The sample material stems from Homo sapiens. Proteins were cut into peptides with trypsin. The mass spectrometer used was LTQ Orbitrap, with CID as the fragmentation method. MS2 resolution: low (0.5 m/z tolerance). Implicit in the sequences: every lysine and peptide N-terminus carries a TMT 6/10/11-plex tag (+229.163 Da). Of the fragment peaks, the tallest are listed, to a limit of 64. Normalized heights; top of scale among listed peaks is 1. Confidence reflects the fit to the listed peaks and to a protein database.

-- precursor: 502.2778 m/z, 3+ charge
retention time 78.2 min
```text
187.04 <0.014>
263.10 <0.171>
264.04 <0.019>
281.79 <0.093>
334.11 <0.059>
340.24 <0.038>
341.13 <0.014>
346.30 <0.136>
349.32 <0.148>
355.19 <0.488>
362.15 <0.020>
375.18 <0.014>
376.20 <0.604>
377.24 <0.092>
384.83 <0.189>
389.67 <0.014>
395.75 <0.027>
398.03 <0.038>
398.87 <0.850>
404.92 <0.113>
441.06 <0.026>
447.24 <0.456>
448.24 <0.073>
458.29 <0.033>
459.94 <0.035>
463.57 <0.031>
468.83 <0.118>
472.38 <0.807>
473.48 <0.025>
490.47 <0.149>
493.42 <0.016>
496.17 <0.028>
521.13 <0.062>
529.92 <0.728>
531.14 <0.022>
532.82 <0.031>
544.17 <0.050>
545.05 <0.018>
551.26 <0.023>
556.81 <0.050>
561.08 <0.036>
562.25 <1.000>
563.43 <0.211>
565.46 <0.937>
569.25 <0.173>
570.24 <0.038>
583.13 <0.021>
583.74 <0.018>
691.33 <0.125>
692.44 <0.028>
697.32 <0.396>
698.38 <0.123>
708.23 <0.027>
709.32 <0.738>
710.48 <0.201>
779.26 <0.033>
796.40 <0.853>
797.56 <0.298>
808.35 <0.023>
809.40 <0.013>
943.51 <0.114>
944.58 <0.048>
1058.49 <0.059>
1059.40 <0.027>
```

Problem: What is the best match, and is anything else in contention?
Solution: VPRDMDDAK [probable, 90%]

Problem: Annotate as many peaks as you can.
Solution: 281.79 y3^2+; 340.24 b4-H2O^2+; 349.32 b4^2+; 376.20 y1; 377.24 y1 isotope; 395.75 y5-H2O^2+; 404.92 y5^2+; 447.24 y2; 448.24 y2 isotope; 472.38 b6^2+; 529.92 b7^2+; 562.25 y3; 563.43 y3 isotope; 565.46 b8^2+; 697.32 b4; 698.38 b4 isotope; 808.35 y5; 809.40 y5 isotope; 943.51 b6; 944.58 b6 isotope; 1058.49 b7; 1059.40 b7 isotope

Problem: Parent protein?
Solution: Transmembrane protein 41B (TMEM41B, Q5BJD5), residues 88 to 96.

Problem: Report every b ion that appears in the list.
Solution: b4, b6, b7 and b8.